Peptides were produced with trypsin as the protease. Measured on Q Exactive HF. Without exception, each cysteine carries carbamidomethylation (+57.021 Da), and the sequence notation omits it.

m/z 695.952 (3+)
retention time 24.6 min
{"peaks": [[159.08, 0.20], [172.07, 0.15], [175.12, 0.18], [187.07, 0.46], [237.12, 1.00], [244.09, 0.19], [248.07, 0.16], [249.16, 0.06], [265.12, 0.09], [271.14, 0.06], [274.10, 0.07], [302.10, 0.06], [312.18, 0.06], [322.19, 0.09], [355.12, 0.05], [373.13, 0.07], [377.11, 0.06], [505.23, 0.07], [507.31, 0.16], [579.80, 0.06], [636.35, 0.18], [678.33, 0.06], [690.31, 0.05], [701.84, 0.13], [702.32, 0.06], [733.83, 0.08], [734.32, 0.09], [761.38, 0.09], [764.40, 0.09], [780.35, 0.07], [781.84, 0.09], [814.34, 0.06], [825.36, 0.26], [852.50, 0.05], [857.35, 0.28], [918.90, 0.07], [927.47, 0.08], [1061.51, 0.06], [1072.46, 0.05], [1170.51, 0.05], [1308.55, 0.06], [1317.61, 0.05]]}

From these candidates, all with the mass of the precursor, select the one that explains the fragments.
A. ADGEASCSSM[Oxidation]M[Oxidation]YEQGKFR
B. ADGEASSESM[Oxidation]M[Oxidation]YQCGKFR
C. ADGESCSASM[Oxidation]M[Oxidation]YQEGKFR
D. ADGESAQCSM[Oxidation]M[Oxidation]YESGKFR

C, that is, ADGESCSASM[Oxidation]M[Oxidation]YQEGKFR. Tally of matched b and y ions: 10 for A, 7 for B, 13 for C and 7 for D.

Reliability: near certain
Interpreted peaks: a_2 (159.08), y_1 (175.12), b_2 (187.07), b_3 (244.09), internal SC (248.07), internal GES (274.10), internal DGE (302.10), y_2 (322.19), b_4-H2O (355.12), b_4 (373.13), internal ESC (377.11), y_4 (507.31), y_5 (636.35), y_11++ (690.31), y_12++ (733.83), y_12++ isotope (734.32), y_6 (764.40), y_14-CH4SO++ (825.36), y_14++ (857.35), y_7 (927.47), y_10 (1308.55)